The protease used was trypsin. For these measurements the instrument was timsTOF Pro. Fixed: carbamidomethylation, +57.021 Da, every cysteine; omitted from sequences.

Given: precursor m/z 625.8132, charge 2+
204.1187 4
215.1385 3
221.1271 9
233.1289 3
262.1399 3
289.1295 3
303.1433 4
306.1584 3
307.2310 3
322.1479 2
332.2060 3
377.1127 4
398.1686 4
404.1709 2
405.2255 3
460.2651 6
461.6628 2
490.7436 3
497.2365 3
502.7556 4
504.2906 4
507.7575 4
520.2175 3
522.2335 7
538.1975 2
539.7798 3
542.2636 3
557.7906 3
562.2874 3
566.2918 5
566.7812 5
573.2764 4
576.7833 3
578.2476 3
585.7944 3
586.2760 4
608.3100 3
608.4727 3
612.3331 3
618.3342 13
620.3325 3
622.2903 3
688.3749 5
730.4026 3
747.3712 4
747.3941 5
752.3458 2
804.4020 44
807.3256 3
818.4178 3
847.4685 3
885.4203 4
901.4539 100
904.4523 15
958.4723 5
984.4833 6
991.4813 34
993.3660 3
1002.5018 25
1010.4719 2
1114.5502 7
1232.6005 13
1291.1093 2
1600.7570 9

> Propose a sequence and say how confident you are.
TFTPGENVVMR
Confidence: 99%

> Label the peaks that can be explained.
901.4539 = y8, 804.4020 = y7, 1002.5018 = y9, 618.3342 = y5, 221.1271 = a2, 984.4833 = y9-H2O, 566.2918 = y10-H2O 2+, 566.7812 = y10-NH3 2+, 504.2906 = y4, 398.1686 = internal PGEN, 747.3712 = y6, 306.1584 = y2, 289.1295 = y2-NH3, 405.2255 = y3, 497.2365 = internal PGENV

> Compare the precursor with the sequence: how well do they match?
The m/z calculates to 625.8135, so the error is -0.5 ppm.

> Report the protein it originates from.
Ig-like domain-containing protein (A0A8C2KM11, Cyprinus carpio), residues 34 to 44 (other genes whose proteins hold it: 1).